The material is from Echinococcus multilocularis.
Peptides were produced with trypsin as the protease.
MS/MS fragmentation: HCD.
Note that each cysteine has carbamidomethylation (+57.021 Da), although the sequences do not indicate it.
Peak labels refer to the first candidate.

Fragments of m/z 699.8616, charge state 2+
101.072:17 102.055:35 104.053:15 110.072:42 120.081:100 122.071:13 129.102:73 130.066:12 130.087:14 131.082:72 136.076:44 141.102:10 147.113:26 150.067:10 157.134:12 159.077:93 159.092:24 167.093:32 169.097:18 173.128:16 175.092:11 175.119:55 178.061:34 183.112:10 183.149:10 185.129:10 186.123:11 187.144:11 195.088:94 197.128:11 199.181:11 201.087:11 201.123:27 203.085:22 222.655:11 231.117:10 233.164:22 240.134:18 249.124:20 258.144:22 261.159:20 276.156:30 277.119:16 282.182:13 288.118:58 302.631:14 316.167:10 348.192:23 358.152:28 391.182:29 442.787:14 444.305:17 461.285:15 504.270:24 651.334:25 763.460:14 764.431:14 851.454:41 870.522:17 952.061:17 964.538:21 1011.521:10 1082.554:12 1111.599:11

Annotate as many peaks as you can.
147.113: y1 +K; 276.156: y2 +E; 391.182: y3 +D; 504.270: y4 +I; 651.334: y5 +F; 764.431: y6 +L; 851.454: y7 +S; 964.538: y8 +L; 1111.599: y9 +F; 159.077: b2 +SA; 288.118: b3 +E; 129.102: y1-H2O; 130.087: y1-NH3; 258.144: y2-H2O; 131.082: a2; 348.192: internal-FLS; 102.055: immonium E; 120.081: immonium F

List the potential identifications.
1. SAEFLSLFIDEK - 99%

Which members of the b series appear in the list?
b2 and b3.

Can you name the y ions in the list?
y1, y2, y3, y4, y5, y6, y7, y8 and y9.

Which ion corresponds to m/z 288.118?
The m/z 288.118 peak is b3, meaning the first 3 residues (SAE), charge 1+.